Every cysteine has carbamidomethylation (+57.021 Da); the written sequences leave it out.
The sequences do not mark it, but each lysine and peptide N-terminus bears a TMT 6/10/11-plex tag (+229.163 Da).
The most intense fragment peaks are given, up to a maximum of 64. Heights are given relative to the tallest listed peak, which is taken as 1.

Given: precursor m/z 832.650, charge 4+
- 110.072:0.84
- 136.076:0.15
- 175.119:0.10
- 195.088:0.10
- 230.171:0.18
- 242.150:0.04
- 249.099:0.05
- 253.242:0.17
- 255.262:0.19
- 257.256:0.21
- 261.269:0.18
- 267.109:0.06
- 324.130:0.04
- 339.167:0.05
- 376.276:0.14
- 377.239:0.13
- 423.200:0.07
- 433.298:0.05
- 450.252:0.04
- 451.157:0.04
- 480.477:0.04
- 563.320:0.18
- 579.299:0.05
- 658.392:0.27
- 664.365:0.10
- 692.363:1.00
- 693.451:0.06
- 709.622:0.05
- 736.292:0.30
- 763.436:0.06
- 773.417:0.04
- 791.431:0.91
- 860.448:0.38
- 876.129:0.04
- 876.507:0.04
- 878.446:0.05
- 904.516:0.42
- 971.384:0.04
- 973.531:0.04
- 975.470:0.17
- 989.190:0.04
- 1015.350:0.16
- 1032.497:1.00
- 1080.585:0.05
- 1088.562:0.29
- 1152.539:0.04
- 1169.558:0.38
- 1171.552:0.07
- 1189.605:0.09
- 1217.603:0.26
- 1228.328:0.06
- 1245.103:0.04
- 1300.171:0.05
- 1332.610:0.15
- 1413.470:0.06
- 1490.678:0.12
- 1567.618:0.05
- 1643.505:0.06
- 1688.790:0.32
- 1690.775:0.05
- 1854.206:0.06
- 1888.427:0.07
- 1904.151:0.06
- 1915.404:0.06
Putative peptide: FWEVIS[Dehydrated]DEHGIDPTGTYHGDSDLQLER (80%); FWEVISD[Dehydrated]EHGIDPTGTYHGDSDLQLER (5%); none of these (15%)
Too few site-determining ions to place the modification firmly.
Observed mass: 3326.571 Da
Peak labels under the best match: 110.072 is imm H; 136.076 is imm Y; 175.119 is y1; 195.088 is int(HG); 230.171 is intact tag; 242.150 is int(LQ); 249.099 is int(EH-H2O); 267.109 is int(EH); 324.130 is int(EHG); 377.239 is b1; 423.200 is int(HGID); 451.157 is int(S[Dehydrated]DEH); 563.320 is b2; 658.392 is y5; 664.365 is a3; 692.363 is b3; 763.436 is a4; 773.417 is y6; 791.431 is b4; 860.448 is y7; 904.516 is b5; 973.531 is b6; 975.470 is y8; 1032.497 is y9; 1088.562 is b7; 1152.539 is y10-NH3; 1169.558 is y10; 1189.605 is a8; 1217.603 is b8; 1332.610 is y11; 1490.678 is y13; 1688.790 is y15

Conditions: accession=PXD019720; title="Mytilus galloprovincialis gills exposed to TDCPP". The material is from Mytilus galloprovincialis. Sample details: run type: fraction series; material: gills; mixed conditions: control, solvent control (acetone) and TDCPP 10 µg/L at 7 and 28 days; extract: high pH reversed-phase peptide fraction; fraction: fraction 6. Peptides were generated by digestion with trypsin. The data come from LTQ Orbitrap Elite.